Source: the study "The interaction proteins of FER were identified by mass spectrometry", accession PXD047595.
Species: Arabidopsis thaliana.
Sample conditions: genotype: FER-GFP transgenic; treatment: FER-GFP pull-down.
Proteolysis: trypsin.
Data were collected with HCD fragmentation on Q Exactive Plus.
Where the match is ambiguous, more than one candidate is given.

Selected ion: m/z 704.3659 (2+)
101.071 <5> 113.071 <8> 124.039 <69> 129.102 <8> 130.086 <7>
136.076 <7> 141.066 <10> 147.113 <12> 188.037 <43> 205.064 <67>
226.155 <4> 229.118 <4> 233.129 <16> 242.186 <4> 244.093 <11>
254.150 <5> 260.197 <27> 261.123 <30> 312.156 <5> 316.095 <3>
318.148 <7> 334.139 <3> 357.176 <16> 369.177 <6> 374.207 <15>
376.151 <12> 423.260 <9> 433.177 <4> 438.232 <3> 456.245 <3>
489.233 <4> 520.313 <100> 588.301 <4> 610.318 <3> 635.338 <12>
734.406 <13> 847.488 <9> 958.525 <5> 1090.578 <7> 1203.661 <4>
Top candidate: GM(ox)LDQIVDPYLK (prob. 0.99)
Modified residues: oxidation on M2
Theoretical neutral mass: 1406.7116 Da
Matched intensity: 77%
Residues whose order the peaks leave open: G1-M2
Fragment annotation:
101.071: imm(Q)
129.102: y1-18
130.086: y1-17
136.076: imm(Y)
141.066: b2-64
147.113: y1
205.064: b2
229.118: int(LD)
233.129: int(PY-28)
242.186: y2-18
244.093: int(DQ)
254.150: b3-64
260.197: y2
261.123: int(PY)
312.156: int(VDP)
318.148: b3
357.176: int(LDQ)
369.177: b4-64
374.207: int(PYL)
376.151: int(M(ox)LD)
423.260: y3
433.177: b4
456.245: int(DQIV)
489.233: int(DPYL)
520.313: y4
610.318: b6-64
635.338: y5
734.406: y6
847.488: y7
958.525: y8-17
1090.578: y9
1203.661: y10